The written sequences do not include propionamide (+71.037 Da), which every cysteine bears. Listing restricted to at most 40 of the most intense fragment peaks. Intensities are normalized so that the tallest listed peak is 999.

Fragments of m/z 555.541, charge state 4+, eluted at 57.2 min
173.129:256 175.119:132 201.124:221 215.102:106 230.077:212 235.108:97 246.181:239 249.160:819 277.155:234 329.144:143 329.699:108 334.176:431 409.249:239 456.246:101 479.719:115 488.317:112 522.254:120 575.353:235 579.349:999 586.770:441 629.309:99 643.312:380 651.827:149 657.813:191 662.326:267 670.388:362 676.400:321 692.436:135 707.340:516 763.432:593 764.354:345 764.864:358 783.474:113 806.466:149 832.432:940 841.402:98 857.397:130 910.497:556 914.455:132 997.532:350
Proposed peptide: VDSGYRVHEELQNLGLYVK (very high)
Modified residues: none | Molecular formula: C99H155N27O31 | Calculated mass: 2218.1382 Da | Matched intensity: 37% | Cleavages seen: 10 of 18 | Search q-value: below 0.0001 | Protein match: Neutral alpha-glucosidase AB (GANAB, F1N6Y1) | Protein's organism: Bos taurus | Stretches of unproven order: V1-D2, S3-H8, G15-L16, V18-K19
Fragment ions:
- y2, 246.181
- y3, 409.249
- y5, 579.349
- y6, 692.436
- y7, 806.466
- b2, 215.102
- b8, 914.455
- b9²⁺, 522.254
- b10²⁺, 586.770
- b11²⁺, 643.312
- b12²⁺, 707.340
- b13²⁺, 764.354
- internal GLY, 334.176

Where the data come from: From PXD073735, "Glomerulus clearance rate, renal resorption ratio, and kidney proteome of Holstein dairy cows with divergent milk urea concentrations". The material is from Bos taurus. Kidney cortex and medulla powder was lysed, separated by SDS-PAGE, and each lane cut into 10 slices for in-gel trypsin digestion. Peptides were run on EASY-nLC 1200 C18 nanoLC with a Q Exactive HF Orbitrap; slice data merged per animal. Sample details: strain: German Holstein; material: kidney cortex and medulla; medium: total mixed ration, 15% crude protein. The sample was digested using trypsin. Acquired on Q Exactive HF.